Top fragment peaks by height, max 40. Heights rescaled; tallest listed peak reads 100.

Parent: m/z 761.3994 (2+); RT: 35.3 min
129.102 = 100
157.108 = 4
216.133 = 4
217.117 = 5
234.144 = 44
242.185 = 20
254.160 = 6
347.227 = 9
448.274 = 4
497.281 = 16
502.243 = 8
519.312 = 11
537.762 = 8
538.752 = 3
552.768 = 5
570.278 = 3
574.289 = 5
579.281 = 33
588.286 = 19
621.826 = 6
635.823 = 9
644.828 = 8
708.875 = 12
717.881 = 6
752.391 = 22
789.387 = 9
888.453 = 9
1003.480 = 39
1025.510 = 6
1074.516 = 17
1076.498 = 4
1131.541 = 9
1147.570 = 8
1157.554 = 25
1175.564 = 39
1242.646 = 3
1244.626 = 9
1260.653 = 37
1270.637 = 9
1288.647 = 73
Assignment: RPKDYEVDATLKS (0.99)
Molecular formula: C66H108N18O23; Mass error: +0.5 ppm; Bond coverage: 9 of 12; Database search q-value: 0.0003; From protein: Collagen alpha-2(I) chain (COL1A2, P08123); Position in protein: 1129-1141; Stretches of unproven order: R1-P2, K3-D4, Y5-E6
Fragment annotation: y2 +KS (234.14), y3 +L (347.23), y4 +T (448.27), y5 +A (519.31), y9 (1025.51), b2 +RP (254.16), b4 +KD (497.28), b6 +YE (789.39), b7 +V (888.45), b8 +D (1003.48), b8 2+ (502.24), b9 +A (1074.52), b9 2+ (537.76), b10 +T (1175.56), b10 2+ (588.29), b11 +L (1288.65), b11 2+ (644.83), b12 2+ +K (708.88), y2-H2O (216.13), y2-NH3 (217.12), b10-H2O (1157.55), b10-H2O 2+ (579.28), b11-H2O (1270.64), b11-H2O 2+ (635.82), a10 (1147.57), a11 (1260.65), p-H2O 2+ (752.39), int. LK (242.19)

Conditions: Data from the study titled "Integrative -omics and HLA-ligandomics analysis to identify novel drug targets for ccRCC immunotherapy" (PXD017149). Source species: Homo sapiens. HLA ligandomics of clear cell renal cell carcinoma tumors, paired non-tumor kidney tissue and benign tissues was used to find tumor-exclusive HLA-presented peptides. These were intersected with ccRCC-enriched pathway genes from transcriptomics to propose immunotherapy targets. Sample conditions: material: tumor tissue; clinical group: clear cell renal cell carcinoma; extract: HLA class II peptides (Tü39 and L243 immunoprecipitation). Was there a digestion step? No, the peptides were measured without protease treatment. Fragmentation by HCD; spectra measured on LTQ Orbitrap.